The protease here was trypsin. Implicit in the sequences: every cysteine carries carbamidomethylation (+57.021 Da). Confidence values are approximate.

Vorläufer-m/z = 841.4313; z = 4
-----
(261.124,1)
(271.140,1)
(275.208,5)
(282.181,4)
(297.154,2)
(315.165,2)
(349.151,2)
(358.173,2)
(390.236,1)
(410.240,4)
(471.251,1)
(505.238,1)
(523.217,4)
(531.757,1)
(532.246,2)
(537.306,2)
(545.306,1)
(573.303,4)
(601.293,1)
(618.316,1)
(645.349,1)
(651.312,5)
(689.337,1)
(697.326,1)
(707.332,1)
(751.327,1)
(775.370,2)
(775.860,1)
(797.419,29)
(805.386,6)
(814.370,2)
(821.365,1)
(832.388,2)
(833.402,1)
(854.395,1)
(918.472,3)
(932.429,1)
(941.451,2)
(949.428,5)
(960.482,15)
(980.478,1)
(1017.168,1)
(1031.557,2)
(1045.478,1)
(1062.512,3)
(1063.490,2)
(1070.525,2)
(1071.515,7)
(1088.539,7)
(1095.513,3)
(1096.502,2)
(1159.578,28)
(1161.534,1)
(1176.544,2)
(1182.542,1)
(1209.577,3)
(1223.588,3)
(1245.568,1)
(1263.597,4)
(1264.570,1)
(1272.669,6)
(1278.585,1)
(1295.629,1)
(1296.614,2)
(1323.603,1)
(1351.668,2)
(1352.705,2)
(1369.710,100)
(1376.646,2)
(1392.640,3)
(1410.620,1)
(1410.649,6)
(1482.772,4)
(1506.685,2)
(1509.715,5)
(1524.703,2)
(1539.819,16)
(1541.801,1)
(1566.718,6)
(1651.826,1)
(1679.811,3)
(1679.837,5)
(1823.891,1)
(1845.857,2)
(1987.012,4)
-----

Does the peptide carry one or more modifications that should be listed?
No reportable modification.

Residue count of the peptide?
Residue count: 29.

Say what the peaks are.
[(275.208, "y2 +KK"), (390.236, "y3 +D"), (537.306, "y4 +F"), (797.419, "y6 +PY"), (960.482, "y7 +Y"), (1088.539, "y8 +Q"), (1159.578, "y9 +A"), (1272.669, "y10 +I"), (1369.710, "y11 +P"), (1482.772, "y12 +L"), (1539.819, "y13 +G"), (1987.012, "y17"), (315.165, "b3 +LSN"), (1263.597, "b11"), (1376.646, "b12 +I"), (1823.891, "b16"), (1070.525, "y8-H2O"), (1071.515, "y8-NH3"), (1352.705, "y11-NH3"), (297.154, "b3-H2O"), (1245.568, "b11-H2O"), (1506.685, "b13-NH3"), (854.395, "b15-NH3++"), (932.429, "b17-NH3++"), (261.124, "internal YP"), (271.140, "internal NVG"), (282.181, "internal PIA"), (349.151, "internal FSN"), (358.173, "internal SNVG"), (410.240, "internal PIAQ"), (523.217, "internal PYFD"), (573.303, "internal PIAQY"), (651.312, "internal PYFDK")]

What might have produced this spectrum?
LSNPTWANHNQIFSNVGLPIAQYPYFDKK, probability 99%

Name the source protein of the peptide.
Aspartate aminotransferase (SMACR_01203, A0A8S8ZXZ0), residues 201 to 229.

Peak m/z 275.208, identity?
At m/z 275.208: y2, corresponding to the last 2 residues (KK), charge 1+.

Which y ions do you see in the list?
y2, y3, y4, y6, y7, y8, y9, y10, y11, y12, y13 and y17.